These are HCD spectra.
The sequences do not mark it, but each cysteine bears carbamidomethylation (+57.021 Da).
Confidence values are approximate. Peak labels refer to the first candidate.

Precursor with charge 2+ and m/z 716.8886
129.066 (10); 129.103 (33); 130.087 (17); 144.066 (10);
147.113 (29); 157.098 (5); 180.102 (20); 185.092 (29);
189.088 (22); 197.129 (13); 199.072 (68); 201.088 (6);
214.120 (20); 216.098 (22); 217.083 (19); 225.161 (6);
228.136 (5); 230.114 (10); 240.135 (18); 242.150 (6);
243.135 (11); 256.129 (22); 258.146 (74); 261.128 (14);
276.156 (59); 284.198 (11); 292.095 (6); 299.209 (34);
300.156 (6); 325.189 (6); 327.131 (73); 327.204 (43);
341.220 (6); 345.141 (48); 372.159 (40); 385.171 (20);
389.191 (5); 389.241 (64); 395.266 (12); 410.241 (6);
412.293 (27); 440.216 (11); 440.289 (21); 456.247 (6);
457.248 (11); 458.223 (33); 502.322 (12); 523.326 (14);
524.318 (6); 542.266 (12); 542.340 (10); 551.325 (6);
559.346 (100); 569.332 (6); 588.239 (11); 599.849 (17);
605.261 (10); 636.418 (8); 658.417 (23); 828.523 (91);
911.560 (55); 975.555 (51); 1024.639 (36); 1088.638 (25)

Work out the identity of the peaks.
147.113  y1
276.156  y2
389.241  y3
502.322  y4
559.346  y5
658.417  y6
828.523  y8
975.555  y9
1088.638  y10
217.083  b2
345.141  b3
458.223  b4
605.261  b5
129.103  y1-H2O
130.087  y1-NH3
258.146  y2-H2O
911.560  y9-CH4SO
1024.639  y10-CH4SO
599.849  y11-H2O 2+
199.072  b2-H2O
327.131  b3-H2O
440.216  b4-H2O
588.239  b5-NH3
189.088  a2
157.098  internal GV
214.120  internal GVG
230.114  internal TQ
242.150  internal QL
243.135  internal IE
261.128  internal LM(ox)
284.198  internal GLI
327.204  internal LGVG

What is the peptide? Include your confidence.
DTQLM(ox)LGVGLIEK 0.99

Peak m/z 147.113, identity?
m/z 147.113, ion y1, the last residue (K), charge 1+.

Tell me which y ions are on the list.
y1, y2, y3, y4, y5, y6, y8, y9 and y10.